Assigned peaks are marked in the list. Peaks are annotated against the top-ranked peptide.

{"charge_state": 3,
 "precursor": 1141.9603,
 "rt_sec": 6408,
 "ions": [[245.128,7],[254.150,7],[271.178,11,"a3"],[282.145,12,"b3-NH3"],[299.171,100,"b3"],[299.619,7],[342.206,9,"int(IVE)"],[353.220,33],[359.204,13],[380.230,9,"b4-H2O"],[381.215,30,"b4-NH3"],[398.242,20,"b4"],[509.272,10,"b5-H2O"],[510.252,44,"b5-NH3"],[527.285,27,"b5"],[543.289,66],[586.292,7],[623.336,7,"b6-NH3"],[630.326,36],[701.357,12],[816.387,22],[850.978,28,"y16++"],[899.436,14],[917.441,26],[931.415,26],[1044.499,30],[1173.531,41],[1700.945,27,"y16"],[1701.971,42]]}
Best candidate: QGIVEITGTEGTIVIPDPNTFGGAISITRPLTR (low, 60%)
Measured neutral mass: 3422.859 Da

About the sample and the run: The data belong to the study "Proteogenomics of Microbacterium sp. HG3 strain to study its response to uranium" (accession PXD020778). Sample: Microbacterium sp. Sample details: strain: HG3. The proteins had been digested by trypsin. The spectra were recorded on Q Exactive HF.